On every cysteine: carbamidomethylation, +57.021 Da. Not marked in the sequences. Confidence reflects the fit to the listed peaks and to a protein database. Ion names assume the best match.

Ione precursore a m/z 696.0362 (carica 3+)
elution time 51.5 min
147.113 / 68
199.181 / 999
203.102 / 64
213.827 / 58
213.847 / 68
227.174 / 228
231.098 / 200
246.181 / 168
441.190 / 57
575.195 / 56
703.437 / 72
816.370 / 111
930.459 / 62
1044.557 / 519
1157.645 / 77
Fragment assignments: 147.113: y1+; 199.181: a2+; 203.102: internal TE-CO; 227.174: b2+; 231.098: internal TE; 246.181: y2+; 703.437: y6+; 930.459: y16++; 1044.557: y9+; 1157.645: y10+
Best candidate: LITENDDKLPEDVKTEVK
Estimated probability: 0.90
PTMs: none
Formula: C90H152N22O34
Monoisotopic mass: 2085.0841 Da
Error: +1.3 ppm
Intensity explained: 88%
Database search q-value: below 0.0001
Order not shown by the fragments: T3-K8, P10-D12, V13-E16

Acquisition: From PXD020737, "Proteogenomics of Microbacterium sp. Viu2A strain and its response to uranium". The sample analysed here came from Microbacterium sp. Conditions of this sample: strain: Viu2A. Proteolytic enzyme: trypsin. The mass spectrometer was Q Exactive HF.